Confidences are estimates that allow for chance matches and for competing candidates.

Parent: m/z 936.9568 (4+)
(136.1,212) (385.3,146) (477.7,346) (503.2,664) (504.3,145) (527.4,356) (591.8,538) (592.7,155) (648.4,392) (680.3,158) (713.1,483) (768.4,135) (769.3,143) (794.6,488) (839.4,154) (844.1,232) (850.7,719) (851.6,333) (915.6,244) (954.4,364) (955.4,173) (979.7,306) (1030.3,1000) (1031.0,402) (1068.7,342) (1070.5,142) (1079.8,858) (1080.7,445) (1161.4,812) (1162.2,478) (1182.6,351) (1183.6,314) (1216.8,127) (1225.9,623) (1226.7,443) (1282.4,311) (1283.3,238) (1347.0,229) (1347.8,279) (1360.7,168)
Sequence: SRGSDPPAADVEIEYVTEEPEIYEPNFIFFKR - very likely, 90%
PTMs: none | Molecular formula: C171H250N40O55 | Explained intensity: 77% | Backbone bonds with an ion: 14 of 31 | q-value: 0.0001 | Source protein: Splicing factor 3B subunit 2 (Sf3b2, Q3UJB0) | Organism: Mus musculus | Neutral mass: 3743.798 Da | Residues whose order the peaks leave open: S1-D5, P6-A8, P20-I22, Y23-E24, P25-R32
Peak identities:
y16++: 1030.3
y17++: 1079.8
y18++: 1161.4
y13++: 850.7
b5: 503.2
y19++: 1225.9
b12++: 591.8
b15++: 794.6
b14++: 713.1
b13++: 648.4
b10: 954.4
b11++: 527.4
b12: 1182.6
b10++: 477.7
y8: 1068.7
b12 13C: 1183.6
y20++: 1282.4
y15++: 979.7
b16++: 844.1
y21++: 1347.0
immonium Y: 136.1
b10 13C: 955.4
y10: 1360.7
b7-NH3: 680.3
b9: 839.4
b5 13C: 504.3
y17-H2O++: 1070.5
b8: 768.4
y19-H2O++: 1216.8

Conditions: Sampled organism(s): Mus musculus. Sample conditions: strain: Swiss; material: brain synaptic membrane fraction; time: postnatal day 15; extract: immunoprecipitation, on-bead tryptic digest. The digesting enzyme was trypsin. MS instrument: Orbitrap Fusion Lumos | fragmentation: HCD. MS2 resolution: low (0.5 m/z tolerance).